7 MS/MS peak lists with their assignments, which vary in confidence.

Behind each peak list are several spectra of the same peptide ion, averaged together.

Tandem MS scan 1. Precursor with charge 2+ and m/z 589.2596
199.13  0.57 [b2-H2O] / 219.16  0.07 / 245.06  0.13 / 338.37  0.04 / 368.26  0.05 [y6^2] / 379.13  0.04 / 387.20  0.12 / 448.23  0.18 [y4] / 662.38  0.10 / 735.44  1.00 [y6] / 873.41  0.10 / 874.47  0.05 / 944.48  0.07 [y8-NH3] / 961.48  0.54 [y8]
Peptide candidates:
1) DTPEWTSDAR - fairly confident, 90%
Theoretical neutral mass: 1176.5047 Da; Share of listed intensity explained: 79%

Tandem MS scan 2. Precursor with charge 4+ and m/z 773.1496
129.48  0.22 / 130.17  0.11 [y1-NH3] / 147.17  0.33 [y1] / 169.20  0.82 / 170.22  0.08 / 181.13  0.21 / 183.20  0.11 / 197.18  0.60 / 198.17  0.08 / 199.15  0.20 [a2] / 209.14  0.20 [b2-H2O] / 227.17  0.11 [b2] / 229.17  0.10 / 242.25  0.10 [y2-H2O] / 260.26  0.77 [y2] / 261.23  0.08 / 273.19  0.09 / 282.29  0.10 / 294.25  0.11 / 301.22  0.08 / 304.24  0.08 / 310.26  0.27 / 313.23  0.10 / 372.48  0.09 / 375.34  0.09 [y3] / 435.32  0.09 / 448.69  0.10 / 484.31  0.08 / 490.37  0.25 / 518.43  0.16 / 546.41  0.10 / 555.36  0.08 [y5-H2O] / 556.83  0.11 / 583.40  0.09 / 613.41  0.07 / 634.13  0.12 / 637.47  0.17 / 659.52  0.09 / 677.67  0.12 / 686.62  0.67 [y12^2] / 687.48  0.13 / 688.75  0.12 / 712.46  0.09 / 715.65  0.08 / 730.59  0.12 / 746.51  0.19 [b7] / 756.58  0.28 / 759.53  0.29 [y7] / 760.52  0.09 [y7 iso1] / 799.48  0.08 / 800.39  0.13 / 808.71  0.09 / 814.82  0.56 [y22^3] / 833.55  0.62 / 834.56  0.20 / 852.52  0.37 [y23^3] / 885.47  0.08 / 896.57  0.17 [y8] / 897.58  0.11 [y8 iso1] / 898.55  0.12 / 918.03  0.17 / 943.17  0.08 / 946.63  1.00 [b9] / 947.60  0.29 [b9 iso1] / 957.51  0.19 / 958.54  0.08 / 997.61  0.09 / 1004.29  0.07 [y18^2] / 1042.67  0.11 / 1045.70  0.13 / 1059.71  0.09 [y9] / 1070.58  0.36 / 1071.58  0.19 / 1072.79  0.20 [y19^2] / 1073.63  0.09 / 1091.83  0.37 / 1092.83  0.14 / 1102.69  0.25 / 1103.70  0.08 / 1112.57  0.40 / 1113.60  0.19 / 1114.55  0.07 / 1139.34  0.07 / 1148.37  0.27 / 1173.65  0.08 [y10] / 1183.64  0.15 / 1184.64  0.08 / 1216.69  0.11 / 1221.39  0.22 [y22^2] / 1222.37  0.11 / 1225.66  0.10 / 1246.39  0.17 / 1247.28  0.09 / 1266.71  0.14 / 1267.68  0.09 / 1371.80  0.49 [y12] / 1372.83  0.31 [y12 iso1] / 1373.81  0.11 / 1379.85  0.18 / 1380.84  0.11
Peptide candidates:
1) EPIPVLPTVHYNMGGIPTNYHGEVVDIK - confident, 99%
Theoretical neutral mass: 3088.5692 Da; Share of listed intensity explained: 38%

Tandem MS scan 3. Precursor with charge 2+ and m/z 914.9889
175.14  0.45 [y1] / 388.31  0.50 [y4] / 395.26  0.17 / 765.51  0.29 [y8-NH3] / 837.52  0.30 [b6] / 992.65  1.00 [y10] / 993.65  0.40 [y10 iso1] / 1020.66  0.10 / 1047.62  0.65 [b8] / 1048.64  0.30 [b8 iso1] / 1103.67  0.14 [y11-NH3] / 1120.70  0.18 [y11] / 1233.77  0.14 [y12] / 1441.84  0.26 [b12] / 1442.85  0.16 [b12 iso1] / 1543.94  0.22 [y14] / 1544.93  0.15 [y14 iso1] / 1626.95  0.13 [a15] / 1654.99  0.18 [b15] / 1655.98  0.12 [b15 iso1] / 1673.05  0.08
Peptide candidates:
1) ERFYLQPLPPAEAAAR - fairly confident, 90%
Theoretical neutral mass: 1827.9632 Da; Share of listed intensity explained: 94%; From protein: Oxygen-evolving enhancer protein 3-1, chloroplastic (PSBQ1, Q41048); Residues: 104-119; Protein's organism: Zea mays

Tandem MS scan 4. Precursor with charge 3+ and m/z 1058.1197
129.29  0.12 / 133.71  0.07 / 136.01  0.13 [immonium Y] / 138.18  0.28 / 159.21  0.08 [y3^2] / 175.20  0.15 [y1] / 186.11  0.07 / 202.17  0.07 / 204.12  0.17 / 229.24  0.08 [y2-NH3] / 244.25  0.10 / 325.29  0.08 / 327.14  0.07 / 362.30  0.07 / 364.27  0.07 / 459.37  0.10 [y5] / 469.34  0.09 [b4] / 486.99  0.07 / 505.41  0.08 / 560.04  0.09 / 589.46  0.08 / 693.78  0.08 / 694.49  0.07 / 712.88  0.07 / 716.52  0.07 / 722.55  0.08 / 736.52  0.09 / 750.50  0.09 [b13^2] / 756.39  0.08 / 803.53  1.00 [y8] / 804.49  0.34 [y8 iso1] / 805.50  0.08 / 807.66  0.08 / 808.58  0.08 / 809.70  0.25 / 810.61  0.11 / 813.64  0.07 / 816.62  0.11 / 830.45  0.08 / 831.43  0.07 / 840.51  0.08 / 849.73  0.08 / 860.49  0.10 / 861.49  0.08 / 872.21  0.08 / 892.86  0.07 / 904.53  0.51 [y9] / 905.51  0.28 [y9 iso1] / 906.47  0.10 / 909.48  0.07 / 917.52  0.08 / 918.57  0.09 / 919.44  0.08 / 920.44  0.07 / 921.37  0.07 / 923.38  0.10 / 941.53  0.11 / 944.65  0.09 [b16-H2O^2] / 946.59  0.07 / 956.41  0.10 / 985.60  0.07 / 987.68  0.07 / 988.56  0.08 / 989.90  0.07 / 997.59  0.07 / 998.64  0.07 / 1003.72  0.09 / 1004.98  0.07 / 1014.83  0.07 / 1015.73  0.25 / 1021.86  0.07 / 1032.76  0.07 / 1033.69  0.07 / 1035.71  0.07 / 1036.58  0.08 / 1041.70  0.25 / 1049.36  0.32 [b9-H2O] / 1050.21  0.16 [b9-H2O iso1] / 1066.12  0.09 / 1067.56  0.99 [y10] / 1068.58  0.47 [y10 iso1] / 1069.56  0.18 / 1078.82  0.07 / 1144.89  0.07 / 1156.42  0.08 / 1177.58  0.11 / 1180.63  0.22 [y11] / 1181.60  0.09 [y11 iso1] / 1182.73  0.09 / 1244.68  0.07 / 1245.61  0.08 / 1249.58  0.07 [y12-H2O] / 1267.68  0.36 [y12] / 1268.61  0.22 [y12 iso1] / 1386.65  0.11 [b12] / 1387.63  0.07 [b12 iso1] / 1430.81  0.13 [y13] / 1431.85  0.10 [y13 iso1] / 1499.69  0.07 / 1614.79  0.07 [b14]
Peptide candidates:
1) AM[Oxidation]SYAM[Oxidation]NHEFGDIDQYSIYTPSC[Carbamidomethyl]AAAAR - fairly confident, 90%
Theoretical neutral mass: 3171.3372 Da; Share of listed intensity explained: 48%

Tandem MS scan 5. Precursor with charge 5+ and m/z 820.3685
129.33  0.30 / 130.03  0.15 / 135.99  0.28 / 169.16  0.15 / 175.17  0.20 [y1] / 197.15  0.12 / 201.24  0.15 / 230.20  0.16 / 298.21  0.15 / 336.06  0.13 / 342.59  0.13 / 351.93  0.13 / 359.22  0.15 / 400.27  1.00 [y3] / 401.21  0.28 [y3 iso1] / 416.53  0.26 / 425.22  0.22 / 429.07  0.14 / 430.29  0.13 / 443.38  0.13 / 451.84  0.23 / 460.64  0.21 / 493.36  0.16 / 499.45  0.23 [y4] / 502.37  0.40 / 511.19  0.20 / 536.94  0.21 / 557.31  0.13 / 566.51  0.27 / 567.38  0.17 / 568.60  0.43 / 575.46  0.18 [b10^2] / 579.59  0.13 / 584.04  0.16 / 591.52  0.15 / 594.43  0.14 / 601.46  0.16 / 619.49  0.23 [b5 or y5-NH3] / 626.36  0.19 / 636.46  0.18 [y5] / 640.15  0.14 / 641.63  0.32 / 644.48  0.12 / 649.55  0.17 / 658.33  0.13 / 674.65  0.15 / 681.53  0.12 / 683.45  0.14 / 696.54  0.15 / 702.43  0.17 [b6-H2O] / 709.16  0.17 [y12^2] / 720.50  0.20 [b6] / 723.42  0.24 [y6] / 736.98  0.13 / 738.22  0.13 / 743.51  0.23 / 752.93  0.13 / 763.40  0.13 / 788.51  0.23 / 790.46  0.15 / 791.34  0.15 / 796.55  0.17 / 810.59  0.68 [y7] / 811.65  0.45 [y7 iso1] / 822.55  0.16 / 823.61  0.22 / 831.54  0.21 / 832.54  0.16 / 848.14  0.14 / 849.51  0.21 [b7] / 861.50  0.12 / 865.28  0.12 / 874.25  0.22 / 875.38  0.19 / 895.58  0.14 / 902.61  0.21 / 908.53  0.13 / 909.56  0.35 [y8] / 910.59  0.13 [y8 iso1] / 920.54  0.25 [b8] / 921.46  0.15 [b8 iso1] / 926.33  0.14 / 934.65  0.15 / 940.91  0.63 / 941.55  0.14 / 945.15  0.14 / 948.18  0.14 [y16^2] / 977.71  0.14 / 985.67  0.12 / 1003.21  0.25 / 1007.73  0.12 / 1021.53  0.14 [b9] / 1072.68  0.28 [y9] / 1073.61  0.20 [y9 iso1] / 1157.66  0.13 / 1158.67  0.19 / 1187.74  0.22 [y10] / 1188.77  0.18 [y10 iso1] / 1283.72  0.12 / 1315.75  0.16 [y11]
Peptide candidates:
1) ESHHQTEATQKPVFDHQ[Deamidated]DSFTN[Deamidated]DTQDYVSSHVPQR - doubtful, 25%
2) ESHHQTEATQ[Deamidated]KPVFDHQDSFTN[Deamidated]DTQDYVSSHVPQR - doubtful, 25%
3) ESHHQTEATQKPVFDHQ[Deamidated]DSFTNDTQ[Deamidated]DYVSSHVPQR - doubtful, 15%
4) ESHHQTEATQ[Deamidated]KPVFDHQDSFTNDTQ[Deamidated]DYVSSHVPQR - doubtful, 15%
Same sequence; the site is what is uncertain.

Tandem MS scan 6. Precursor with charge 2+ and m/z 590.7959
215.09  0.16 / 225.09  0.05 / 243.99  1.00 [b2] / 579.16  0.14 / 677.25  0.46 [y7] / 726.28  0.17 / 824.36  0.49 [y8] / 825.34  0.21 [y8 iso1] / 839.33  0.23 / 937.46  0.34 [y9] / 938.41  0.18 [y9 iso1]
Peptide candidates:
1) DQLFVTGSADK - fairly confident, 90%
Theoretical neutral mass: 1179.5772 Da; Share of listed intensity explained: 78%

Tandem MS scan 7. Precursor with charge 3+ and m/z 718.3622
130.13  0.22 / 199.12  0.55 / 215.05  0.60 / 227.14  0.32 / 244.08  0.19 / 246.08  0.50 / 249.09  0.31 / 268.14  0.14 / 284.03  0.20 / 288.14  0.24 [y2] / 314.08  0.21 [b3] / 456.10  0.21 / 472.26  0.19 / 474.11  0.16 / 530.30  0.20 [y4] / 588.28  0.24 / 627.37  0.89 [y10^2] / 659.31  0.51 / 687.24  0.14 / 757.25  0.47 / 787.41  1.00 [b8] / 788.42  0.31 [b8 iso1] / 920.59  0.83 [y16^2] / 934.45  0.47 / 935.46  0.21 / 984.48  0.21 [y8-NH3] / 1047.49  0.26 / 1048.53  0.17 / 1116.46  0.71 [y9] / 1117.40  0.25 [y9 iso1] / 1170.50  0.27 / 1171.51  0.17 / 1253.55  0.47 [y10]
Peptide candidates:
1) AELTAATEIHDNEEVEILR - fairly confident, 90%
Theoretical neutral mass: 2152.0648 Da; Share of listed intensity explained: 45%

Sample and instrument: The sample was taken from Zea mays. Spectra were acquired by HCD fragmentation. Fragments were measured at unit resolution, so match them within 0.5 m/z.